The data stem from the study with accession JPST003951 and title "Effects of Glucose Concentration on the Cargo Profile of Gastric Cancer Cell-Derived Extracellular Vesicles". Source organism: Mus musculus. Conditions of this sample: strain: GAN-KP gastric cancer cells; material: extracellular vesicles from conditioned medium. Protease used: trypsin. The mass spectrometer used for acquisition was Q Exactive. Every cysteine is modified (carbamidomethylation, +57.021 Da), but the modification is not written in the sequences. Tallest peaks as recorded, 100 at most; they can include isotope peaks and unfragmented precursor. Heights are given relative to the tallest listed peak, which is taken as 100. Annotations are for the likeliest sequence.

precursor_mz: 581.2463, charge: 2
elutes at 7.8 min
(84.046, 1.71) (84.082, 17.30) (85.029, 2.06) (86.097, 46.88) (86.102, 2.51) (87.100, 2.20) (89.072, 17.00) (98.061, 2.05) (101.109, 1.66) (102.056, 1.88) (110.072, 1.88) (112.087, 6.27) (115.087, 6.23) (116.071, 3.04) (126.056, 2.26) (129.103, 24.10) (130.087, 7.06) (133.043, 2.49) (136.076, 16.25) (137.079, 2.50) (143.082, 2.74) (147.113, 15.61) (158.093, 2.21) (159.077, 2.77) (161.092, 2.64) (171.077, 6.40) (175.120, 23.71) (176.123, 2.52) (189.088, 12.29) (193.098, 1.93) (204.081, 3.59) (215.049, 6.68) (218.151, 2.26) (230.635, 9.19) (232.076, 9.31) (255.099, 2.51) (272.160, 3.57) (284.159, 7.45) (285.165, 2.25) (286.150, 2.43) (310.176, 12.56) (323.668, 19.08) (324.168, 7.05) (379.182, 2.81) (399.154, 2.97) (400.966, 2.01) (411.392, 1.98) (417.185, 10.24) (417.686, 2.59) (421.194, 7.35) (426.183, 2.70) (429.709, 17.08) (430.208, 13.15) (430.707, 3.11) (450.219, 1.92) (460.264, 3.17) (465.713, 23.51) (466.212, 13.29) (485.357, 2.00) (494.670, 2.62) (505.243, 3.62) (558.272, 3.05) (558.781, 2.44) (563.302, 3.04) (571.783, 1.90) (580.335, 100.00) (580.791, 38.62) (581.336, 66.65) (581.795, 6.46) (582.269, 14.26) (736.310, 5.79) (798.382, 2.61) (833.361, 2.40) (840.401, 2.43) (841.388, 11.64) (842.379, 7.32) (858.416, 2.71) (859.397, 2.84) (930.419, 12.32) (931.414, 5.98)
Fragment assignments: 84.082 immonium K-NH3, 101.109 immonium K, 129.103 y1-H2O, 130.087 y1-NH3, 133.043 immonium C(cam), 147.113 y1, 204.081 a2, 232.076 b2, 417.185 y7^2, 417.686 y7^2 iso1, 426.183 b4, 465.713 y8^2, 466.212 y8^2 iso1, 505.243 y4, 558.272 y5-H2O, 736.310 y6, 833.361 y7, 930.419 y8
Leading candidate: ACPPCAPTCK, almost certain, 99%
Modified residues: only the fixed ones | Formula: C46H76N14O15S3 | Precursor error: +0.3 ppm | Backbone bonds with an ion: 5 of 9 | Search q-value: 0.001 | From protein: Receptor tyrosine-protein kinase erbB-2 (Erbb2, P70424) | Neutral mass: 1160.478 Da